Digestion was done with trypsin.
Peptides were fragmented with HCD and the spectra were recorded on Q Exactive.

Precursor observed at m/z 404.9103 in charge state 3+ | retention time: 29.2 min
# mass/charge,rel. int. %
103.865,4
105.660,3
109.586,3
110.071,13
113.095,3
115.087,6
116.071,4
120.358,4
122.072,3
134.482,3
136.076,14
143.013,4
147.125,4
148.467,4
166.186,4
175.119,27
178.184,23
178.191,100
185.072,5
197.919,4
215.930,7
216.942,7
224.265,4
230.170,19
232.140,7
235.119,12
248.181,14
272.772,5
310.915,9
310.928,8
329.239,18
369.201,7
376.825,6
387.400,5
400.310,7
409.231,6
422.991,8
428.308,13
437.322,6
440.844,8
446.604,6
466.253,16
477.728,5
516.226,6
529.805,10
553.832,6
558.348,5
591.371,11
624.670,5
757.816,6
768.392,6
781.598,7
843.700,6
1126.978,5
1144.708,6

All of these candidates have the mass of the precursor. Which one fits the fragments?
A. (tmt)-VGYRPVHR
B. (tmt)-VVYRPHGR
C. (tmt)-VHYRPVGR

Best fit: B
Matched b and y ions by option: 2 for A, 7 for B and 3 for C.

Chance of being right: 0.99
Fragment assignments: 110.071: imm(H); 136.076: imm(Y); 175.119: y1; 230.170: whole tag; 232.140: y2; 329.239: b1; 369.201: y3; 400.310: a2; 428.308: b2; 466.253: y4; 591.371: b3; 768.392: y6-NH3